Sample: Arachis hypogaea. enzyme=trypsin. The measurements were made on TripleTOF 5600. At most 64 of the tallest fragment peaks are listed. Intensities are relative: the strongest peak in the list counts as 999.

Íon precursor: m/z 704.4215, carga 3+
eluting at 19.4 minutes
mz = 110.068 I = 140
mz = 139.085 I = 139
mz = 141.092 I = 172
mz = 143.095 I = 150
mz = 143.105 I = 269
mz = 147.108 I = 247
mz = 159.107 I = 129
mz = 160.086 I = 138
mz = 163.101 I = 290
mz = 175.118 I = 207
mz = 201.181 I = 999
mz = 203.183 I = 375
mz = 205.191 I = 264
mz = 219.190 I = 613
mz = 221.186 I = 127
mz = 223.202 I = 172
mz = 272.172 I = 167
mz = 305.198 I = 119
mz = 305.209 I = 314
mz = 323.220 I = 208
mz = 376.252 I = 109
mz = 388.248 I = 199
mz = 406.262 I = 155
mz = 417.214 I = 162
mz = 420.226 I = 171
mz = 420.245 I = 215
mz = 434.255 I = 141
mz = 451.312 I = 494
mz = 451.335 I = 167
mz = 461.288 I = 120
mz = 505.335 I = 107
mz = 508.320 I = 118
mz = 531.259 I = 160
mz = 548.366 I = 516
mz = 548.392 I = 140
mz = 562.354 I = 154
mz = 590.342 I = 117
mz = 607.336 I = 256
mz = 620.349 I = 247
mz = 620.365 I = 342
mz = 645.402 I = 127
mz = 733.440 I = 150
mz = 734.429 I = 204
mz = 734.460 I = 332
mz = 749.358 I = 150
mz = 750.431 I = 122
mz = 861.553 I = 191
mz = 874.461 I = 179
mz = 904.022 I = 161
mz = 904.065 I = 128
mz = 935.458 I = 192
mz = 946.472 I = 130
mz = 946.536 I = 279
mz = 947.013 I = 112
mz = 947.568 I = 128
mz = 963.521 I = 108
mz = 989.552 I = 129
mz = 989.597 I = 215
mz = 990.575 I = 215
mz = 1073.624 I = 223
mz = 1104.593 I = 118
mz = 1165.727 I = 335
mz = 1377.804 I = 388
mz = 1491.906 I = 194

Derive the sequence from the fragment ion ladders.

For the precursor at m/z 704.4215 in charge state 3+, the neutral mass is 2110.243 Da.

Here is the y series, read from the C-terminus and starting from water plus a proton (19.018):
y1 451.312: +432.294 = K(+304.21)
y2 548.366: +97.054 = P
y3 734.460: +186.094 = W
y5 946.536: +212.076 = a mass that would fit D + P
y7 1491.906: +545.370 = a mass that would fit K(+304.21) + L/I
The last y ion falls 619.34 short of MH+, which corresponds to a mass that would fit E + W, after taking off the terminal +304.21

Reading from the N-terminal end, the b series starts at a proton (1.007):
b1 406.262: +405.255 = T with the terminal +304.21
b2 505.335: +99.073 = V
b3 620.349: +115.014 = D
b4 733.440: +113.091 = L/I
b5 1165.727: +432.287 = K(+304.21)
b7 1377.804: +212.077 = a mass that would fit D + P
MH+ - H2O - last b ion: 715.44 = unidentified residues

Sequence with mass gaps: [iTRAQ8plex]-TVDLK[iTRAQ8plex](212.077 Da)WPK[iTRAQ8plex]. L = Leu or Ile.

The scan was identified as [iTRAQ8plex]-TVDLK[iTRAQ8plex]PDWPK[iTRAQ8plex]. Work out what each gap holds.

212.077: PD, 212.080 by calculation
Whole peptide: calculated 2110.255 Da, measured 2110.243.

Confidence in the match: 0.99
Peak labels: y1 (451.312); y2 (548.366); y3 (734.460); y5 (946.536); y7 (1491.906); b1 (406.262); b2 (505.335); b3 (620.349); b4 (733.440); b5 (1165.727); b7 (1377.804); tag ion (305.209)